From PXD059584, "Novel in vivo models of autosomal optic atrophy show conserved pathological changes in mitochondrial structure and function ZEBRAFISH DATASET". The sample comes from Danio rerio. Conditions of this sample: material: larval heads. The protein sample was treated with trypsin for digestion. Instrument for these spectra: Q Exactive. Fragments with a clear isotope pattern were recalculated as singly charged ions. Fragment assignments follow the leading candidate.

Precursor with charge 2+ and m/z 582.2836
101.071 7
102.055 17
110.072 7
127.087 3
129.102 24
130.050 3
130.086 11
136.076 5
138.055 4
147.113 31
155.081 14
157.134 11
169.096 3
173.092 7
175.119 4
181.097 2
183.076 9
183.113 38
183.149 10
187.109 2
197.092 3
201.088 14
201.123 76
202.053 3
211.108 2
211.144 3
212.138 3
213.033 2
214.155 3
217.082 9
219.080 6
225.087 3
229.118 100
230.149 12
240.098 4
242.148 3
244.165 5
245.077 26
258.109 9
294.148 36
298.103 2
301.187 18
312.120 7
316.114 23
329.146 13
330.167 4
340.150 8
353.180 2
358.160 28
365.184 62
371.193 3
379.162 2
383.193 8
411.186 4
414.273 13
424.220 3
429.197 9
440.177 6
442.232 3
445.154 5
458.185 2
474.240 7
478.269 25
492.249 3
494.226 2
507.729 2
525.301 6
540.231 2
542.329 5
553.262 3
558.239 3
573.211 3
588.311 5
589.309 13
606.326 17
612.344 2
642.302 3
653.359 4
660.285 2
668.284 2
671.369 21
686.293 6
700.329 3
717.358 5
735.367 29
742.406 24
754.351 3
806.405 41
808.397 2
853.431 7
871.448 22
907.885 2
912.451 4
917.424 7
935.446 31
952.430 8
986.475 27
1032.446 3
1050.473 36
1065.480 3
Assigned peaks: 229.12 is b_2+, 201.12 is a_2+, 365.18 is y_3+, 806.41 is y_7+, 294.15 is y_2+, 1050.47 is y_9+, 935.45 is y_8+, 147.11 is y_1+, 735.37 is y_6+, 358.16 is b_3+, 986.48 is y_9-CH4SO+, 245.08 is internal-DE, 478.27 is y_4+, 742.41 is y_7-CH4SO+, 129.10 is y_1-H2O+, 316.11 is internal-DEA, 871.45 is y_8-CH4SO+, 671.37 is y_6-CH4SO+, 301.19 is y_3-CH4SO+, 606.33 is y_5+, 102.06 is imm(E), 201.09 is internal-EA, 414.27 is y_4-CH4SO+, 329.15 is internal-AEQ, 230.15 is y_2-CH4SO+, 130.09 is y_1-NH3+, 429.20 is b_4+, 183.08 is internal-EA-H2O, 258.11 is internal-EQ, 217.08 is internal-DE-CO, 340.15 is b_3-H2O+, 101.07 is imm(Q), 173.09 is internal-EA-CO, 686.29 is b_6+, 219.08 is internal-AM[Oxidation], 717.36 is y_6-H2O+, 445.15 is internal-DEAE, 542.33 is y_5-CH4SO+, 411.19 is b_4-H2O+, 330.17 is a_3+, 240.10 is internal-EQ-H2O, 442.23 is internal-AEQI, 214.16 is internal-QI-CO, 371.19 is internal-EQI, 242.15 is internal-QI, 558.24 is b_5+, 668.28 is b_6-H2O+, 540.23 is b_5-H2O+, 458.19 is internal-EAEQ, 298.10 is internal-DEA-H2O, 211.11 is b_2-H2O+, 353.18 is internal-EQI-H2O
Candidate sequences:
1. LDEAEQIAM[Oxidation]K | 99%
Modifications: oxidation on M9 | Molecular formula: C48H82N12O19S | Monoisotopic mass: 1162.5540 Da | Precursor error: -1.2 ppm | Matched intensity: 78% | Measured neutral mass: 1162.553 Da | Stretches of unproven order: none